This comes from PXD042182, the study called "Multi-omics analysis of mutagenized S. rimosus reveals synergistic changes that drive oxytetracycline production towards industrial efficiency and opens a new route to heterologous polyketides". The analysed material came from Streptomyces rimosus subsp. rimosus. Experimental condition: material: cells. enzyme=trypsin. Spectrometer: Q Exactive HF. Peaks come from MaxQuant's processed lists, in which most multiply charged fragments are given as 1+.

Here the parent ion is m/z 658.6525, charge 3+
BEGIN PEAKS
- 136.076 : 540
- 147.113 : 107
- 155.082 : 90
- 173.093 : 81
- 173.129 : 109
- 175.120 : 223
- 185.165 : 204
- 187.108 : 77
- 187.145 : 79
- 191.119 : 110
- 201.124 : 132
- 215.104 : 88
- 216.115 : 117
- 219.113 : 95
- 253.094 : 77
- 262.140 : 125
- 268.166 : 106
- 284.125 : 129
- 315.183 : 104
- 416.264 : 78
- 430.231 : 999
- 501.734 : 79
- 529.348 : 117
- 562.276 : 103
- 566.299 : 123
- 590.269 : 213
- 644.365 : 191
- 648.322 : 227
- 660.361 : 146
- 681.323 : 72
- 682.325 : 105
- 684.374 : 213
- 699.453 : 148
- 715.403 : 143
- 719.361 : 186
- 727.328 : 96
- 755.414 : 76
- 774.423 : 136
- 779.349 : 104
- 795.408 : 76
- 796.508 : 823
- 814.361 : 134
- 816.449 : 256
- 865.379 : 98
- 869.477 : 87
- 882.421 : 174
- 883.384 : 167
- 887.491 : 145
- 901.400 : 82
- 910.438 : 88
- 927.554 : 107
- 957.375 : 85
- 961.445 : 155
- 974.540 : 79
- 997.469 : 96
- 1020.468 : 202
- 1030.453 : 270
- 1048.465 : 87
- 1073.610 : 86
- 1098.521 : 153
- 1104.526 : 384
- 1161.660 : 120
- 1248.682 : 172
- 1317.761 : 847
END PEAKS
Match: YIHSYDVTLYAGETDVK, probability 0.90
Theoretical neutral mass: 1972.9418 Da; Bonds covered: 4 of 16; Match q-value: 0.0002; Protein match: Bacterial Ig-like domain-containing protein (SRIMR7_37195, A0ABY3ZBY2); Protein positions: 333-349; Residues whose order the peaks leave open: Y1-L9, G12-V16
Peaks accounted for: 136.076 = Imm-Y; 147.113 = y1; 648.322 = y6; 719.361 = y7; 882.421 = y8; 961.445 = b8-H2O